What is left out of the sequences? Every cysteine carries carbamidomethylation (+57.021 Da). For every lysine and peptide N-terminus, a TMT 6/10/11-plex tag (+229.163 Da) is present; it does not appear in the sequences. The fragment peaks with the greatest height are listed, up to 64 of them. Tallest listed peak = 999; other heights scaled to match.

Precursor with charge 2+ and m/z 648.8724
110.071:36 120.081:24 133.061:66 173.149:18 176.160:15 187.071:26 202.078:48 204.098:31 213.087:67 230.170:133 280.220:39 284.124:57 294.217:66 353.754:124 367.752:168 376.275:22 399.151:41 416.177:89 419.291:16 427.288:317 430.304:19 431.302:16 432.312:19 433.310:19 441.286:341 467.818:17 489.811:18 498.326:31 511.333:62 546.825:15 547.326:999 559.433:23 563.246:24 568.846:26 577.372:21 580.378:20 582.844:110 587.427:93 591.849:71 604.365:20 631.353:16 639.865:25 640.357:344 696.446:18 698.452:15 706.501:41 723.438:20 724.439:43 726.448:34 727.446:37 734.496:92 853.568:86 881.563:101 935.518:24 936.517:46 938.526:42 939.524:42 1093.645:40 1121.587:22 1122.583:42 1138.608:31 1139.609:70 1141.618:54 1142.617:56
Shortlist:
1. KFFPDAN (confident, 99%)
Modified residues: only the fixed ones
Mass error: +1.8 ppm
Explained intensity: 54%
Precursor neutral mass: 1295.730 Da
Residues whose order the peaks leave open: none
Marked peaks:
547.326	b5(2+)
640.357	parent-NH3(2+)
230.170	intact tag
582.844	b6(2+)
881.563	b3
587.427	b1
734.496	b2
416.177	y4
853.568	a3
213.087	int. PD
133.061	y1
284.124	int. PDA
399.151	y4-NH3
706.501	a2
1093.645	b5
204.098	y2
187.071	y2-NH3
639.865	parent-H2O(2+)
120.081	imm F
563.246	y5
559.433	a1
489.811	b4(2+)

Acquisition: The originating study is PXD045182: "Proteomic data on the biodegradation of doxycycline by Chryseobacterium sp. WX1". Sample species: Chryseobacterium sp. P567. Sample details: strain: WX1; material: cells; time: 24 h; medium: doxycycline degradation medium. The sample was digested using trypsin. Spectra from Orbitrap Exploris 480, fragmentation method HCD.